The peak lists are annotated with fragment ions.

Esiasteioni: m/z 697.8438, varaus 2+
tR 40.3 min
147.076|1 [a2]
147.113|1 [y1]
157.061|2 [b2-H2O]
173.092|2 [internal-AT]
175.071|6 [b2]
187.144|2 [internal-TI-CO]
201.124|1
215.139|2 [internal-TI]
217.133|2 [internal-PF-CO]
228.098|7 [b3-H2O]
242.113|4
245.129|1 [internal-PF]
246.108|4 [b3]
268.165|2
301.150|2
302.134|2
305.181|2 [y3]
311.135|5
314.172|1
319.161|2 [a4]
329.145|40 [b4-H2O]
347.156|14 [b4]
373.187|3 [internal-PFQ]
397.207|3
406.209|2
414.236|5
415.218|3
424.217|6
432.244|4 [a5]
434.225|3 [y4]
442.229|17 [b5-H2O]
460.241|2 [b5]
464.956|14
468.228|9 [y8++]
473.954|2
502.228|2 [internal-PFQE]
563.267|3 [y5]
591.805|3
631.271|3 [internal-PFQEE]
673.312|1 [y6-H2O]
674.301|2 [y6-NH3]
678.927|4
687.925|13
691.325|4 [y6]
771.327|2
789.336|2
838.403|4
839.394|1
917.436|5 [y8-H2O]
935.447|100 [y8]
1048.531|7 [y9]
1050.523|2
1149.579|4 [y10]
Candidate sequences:
1) SSATIPFQEEGTK [99%]
Calculated monoisotopic mass: 1393.6725 Da; Matched intensity: 76%; Cleavages seen: 9 of 12; Precursor neutral mass: 1393.673 Da; Residues whose order the peaks leave open: P6-F7, G11-T12

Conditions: In terms of species, the sample is from Homo sapiens. Fragmentation: HCD.